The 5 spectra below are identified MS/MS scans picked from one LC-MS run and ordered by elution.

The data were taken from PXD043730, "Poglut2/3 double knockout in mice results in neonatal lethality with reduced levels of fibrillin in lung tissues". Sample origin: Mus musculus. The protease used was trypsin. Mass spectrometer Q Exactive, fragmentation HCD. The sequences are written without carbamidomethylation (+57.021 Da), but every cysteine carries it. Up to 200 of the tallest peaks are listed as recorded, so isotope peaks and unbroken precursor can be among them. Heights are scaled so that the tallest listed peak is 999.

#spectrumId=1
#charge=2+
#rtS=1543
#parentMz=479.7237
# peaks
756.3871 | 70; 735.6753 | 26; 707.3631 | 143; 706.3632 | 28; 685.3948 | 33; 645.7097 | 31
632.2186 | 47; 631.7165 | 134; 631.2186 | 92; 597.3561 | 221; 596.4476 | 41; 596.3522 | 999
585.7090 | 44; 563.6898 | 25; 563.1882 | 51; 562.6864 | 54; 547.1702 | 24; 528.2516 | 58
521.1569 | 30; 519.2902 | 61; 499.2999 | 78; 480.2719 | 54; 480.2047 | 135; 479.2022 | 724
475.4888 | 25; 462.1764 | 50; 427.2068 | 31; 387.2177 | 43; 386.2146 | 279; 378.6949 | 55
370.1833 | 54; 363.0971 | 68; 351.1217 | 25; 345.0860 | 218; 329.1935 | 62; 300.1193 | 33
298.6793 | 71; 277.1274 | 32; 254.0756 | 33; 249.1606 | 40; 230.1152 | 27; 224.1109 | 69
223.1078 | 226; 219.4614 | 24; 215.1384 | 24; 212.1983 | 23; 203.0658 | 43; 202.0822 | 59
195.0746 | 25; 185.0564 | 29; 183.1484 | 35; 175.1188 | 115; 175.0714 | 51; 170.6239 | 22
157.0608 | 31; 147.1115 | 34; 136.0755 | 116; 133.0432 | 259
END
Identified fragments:
175.1188 y1
329.1935 y3
386.2146 y4
499.2999 y5
596.3522 y6
298.6793 y6++
756.3871 y7
378.6949 y7++
203.0658 b2
363.0971 b3
370.1833 y7-NH3++
185.0564 b2-H2O
345.0860 b3-H2O
175.0714 a2
133.0432 immonium C(cam)
387.2177 y4 isotope
597.3561 y6 isotope
First choice: DSCPLGPGR (near certain)
Molecular formula: C38H63N13O14S
Matched intensity: 49%
From protein: Growth/differentiation factor 15 (Gdf15, Q9Z0J7)
Residues: 196-204
Species: Mus musculus
Measured neutral mass: 957.433 Da

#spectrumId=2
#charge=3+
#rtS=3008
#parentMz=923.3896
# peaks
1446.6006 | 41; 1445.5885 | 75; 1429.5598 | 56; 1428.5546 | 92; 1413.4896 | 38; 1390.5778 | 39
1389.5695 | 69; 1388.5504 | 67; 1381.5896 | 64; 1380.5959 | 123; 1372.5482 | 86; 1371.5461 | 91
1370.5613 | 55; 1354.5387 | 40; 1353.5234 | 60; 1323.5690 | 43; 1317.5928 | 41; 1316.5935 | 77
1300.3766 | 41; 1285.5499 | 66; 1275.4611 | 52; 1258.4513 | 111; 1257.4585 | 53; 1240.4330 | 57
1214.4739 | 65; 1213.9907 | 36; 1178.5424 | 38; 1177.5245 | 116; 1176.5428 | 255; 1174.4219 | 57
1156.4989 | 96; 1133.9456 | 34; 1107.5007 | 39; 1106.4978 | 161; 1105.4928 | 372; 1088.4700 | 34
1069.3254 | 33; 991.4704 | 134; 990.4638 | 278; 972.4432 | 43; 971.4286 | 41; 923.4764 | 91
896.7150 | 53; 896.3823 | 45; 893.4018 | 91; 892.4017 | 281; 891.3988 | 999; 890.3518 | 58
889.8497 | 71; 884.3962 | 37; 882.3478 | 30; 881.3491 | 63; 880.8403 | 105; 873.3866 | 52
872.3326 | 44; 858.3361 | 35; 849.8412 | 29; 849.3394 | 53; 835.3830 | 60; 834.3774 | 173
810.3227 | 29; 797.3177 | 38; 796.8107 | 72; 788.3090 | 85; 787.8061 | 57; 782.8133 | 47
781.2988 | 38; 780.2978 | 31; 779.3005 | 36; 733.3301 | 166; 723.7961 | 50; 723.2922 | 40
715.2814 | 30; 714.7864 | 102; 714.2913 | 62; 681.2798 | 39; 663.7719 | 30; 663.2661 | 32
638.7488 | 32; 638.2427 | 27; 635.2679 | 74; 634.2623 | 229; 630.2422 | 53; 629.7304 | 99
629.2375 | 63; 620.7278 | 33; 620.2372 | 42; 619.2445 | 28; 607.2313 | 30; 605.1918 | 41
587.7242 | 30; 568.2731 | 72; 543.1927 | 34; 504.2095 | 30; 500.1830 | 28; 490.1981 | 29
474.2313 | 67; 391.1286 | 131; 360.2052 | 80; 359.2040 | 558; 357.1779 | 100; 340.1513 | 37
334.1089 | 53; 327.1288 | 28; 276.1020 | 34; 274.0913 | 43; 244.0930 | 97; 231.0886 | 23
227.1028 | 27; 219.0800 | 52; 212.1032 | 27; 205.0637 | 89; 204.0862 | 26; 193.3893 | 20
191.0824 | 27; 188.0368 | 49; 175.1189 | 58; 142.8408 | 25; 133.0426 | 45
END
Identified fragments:
175.1189 y1
359.2040 y3
474.2313 y4
634.2623 y5
733.3301 y6
834.3774 y7
891.3988 y8
990.4638 y9
1105.4928 y10
1176.5428 y11
1323.5690 y12
1380.5959 y13
244.0930 b2
357.1779 b3
1174.4219 b10
587.7242 b10++
1275.4611 b11
638.2427 b11++
1388.5504 b12
1445.5885 b13
723.2922 b13++
796.8107 b14++
889.8497 b16++
873.3866 y8-H2O
1088.4700 y10-NH3
1316.5935 y13-CH4SO
340.1513 b3-NH3
500.1830 b4-NH3
781.2988 b7-NH3
1257.4585 b11-H2O
1258.4513 b11-NH3
629.2375 b11-H2O++
629.7304 b11-NH3++
1370.5613 b12-H2O
1371.5461 b12-NH3
1428.5546 b13-NH3
714.2913 b13-H2O++
714.7864 b13-NH3++
787.8061 b14-H2O++
880.8403 b16-H2O++
205.0637 int. GM[Oxidation]
219.0800 int. M[Oxidation]A
276.1020 int. GM[Oxidation]A
334.1089 int. M[Oxidation]AD
391.1286 int. GM[Oxidation]AD
490.1981 int. CDTL
133.0426 immonium C(cam)
360.2052 y3 isotope
635.2679 y5 isotope
638.7488 b11++ isotope
723.7961 b13++ isotope
788.3090 b14-H2O++ isotope
797.3177 b14++ isotope
835.3830 y7 isotope
881.3491 b16-H2O++ isotope
890.3518 b16++ isotope
892.4017 y8 isotope
893.4018 y8 2nd isotope
991.4704 y9 isotope
1106.4978 y10 isotope
1107.5007 y10 2nd isotope
1317.5928 y13-CH4SO isotope
1372.5482 b12-NH3 isotope
1381.5896 y13 isotope
1429.5598 b13-NH3 isotope
1446.6006 b13 isotope
First choice: QDLCGSHTCDTLGM[Oxidation]ADVGTVCDPSR (near certain)
Molecular formula: C107H174N34O44S4
Matched intensity: 76%
From protein: A disintegrin and metalloproteinase with thrombospondin motifs 1 (Adamts1, P97857)
Residues: 360-384
Species: Mus musculus
Measured neutral mass: 2767.147 Da

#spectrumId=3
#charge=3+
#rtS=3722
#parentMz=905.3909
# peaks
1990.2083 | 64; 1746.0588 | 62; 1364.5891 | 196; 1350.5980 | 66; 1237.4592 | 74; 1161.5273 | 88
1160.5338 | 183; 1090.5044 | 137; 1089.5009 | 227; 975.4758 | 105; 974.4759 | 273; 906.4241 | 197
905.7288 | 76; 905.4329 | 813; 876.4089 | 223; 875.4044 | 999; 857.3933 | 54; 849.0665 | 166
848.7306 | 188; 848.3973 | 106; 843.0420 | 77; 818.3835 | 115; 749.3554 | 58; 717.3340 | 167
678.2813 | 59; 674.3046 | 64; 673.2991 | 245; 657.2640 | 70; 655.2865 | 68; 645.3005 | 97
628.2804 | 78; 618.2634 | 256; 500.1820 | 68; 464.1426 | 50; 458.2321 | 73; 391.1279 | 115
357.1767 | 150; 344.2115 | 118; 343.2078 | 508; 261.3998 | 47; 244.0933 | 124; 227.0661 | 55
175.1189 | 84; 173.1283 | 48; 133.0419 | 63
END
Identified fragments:
175.1189 y1
343.2078 y3
458.2321 y4
618.2634 y5
717.3340 y6
818.3835 y7
875.4044 y8
974.4759 y9
1089.5009 y10
1160.5338 y11
1364.5891 y13
244.0933 b2
357.1767 b3
673.2991 b6
857.3933 y8-H2O
227.0661 b2-NH3
500.1820 b4-NH3
655.2865 b6-H2O
645.3005 a6
391.1279 int. GM[Oxidation]AD
464.1426 int. STCD
133.0419 immonium C(cam)
344.2115 y3 isotope
674.3046 b6 isotope
876.4089 y8 isotope
975.4758 y9 isotope
1090.5044 y10 isotope
1161.5273 y11 isotope
First choice: QDLCGVSTCDTLGM[Oxidation]ADVGTVCDPAR (near certain)
Molecular formula: C106H176N32O43S4
Matched intensity: 69%
Measured neutral mass: 2713.151 Da

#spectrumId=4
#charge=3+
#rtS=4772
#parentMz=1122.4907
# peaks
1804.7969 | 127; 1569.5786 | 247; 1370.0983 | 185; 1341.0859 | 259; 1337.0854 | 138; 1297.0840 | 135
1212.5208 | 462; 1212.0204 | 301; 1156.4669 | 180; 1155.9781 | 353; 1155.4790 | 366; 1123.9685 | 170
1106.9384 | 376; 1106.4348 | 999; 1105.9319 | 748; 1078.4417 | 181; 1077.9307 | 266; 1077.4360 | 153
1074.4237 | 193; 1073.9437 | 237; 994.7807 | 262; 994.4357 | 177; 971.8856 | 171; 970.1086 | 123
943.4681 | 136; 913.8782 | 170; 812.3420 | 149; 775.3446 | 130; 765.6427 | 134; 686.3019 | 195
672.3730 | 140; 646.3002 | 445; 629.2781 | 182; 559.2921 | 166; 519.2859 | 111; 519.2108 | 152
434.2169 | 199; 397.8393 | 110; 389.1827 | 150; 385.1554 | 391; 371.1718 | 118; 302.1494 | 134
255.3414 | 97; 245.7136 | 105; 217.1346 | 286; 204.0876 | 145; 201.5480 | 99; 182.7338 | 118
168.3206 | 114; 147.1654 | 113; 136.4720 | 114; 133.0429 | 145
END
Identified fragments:
434.2169 y3
646.3002 y5
775.3446 y6
913.8782 y15++
1077.4360 y18++
1105.9319 y19++
1155.4790 y20++
1212.0204 y21++
1297.0840 y23++
994.4357 y27+++
385.1554 b3
629.2781 b5
686.3019 b6
1073.9437 y19-CH4SO++
812.3420 b8-H2O
302.1494 int. PFG
389.1827 int. PFGS
559.2921 int. PFGSGI
133.0429 immonium C(cam)
1077.9307 y18++ isotope
1078.4417 y18++ 2nd isotope
1106.4348 y19++ isotope
1106.9384 y19++ 2nd isotope
1155.9781 y20++ isotope
1212.5208 y21++ isotope
First choice: [Gln->pyro-Glu]-QICPFGSGIIVGPDDSAVDM[Oxidation]DECKEPDVCR (very likely)
Molecular formula: C139H217N37O52S4
Matched intensity: 63%
From protein: Fibrillin-1 (Fbn1, Q61554)
Residues: 2111-2140
Species: Mus musculus
Measured neutral mass: 3364.450 Da

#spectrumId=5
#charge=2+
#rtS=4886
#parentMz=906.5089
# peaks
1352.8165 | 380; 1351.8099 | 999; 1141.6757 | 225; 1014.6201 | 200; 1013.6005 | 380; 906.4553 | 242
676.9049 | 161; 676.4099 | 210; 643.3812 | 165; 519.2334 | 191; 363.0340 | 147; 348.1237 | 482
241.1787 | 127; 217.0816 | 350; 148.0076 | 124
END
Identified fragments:
643.3812 y5
1013.6005 y9
1141.6757 y10
1351.8099 y12
676.4099 y12++
217.0816 b2
348.1237 b3
1352.8165 y12 isotope
First choice: SEMLPLQGTLVIQNLR (very likely)
Molecular formula: C79H138N22O24S
Matched intensity: 73%
From protein: Immunoglobulin superfamily member 10 (Igsf10, Q3V1M1)
Residues: 2552-2567
Species: Mus musculus
Measured neutral mass: 1811.003 Da